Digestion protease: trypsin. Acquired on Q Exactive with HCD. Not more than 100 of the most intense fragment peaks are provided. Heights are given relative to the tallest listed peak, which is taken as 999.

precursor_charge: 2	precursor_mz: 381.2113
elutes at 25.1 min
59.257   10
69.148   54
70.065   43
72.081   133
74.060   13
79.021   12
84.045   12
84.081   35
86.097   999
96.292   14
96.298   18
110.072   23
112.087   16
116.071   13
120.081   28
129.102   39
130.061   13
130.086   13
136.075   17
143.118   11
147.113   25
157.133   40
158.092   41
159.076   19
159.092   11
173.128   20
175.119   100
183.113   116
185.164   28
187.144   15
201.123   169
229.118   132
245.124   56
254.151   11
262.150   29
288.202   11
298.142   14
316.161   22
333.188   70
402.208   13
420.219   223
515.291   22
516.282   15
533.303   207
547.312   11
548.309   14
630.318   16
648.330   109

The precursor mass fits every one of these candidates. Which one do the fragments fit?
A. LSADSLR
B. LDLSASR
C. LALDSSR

The answer is B.

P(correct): 0.99
Ions assigned: 86.10: immonium L/I | 420.22: y4 | 533.30: y5 | 201.12: a2 | 229.12: b2 | 648.33: y6 | 175.12: y1 | 333.19: y3 | 245.12: y2-NH3 | 158.09: y1-NH3 | 262.15: y2 | 316.16: y3-NH3 | 515.29: y5-H2O | 159.08: internal-SA | 630.32: y6-H2O | 112.09: immonium R-NH3 | 402.21: y4-H2O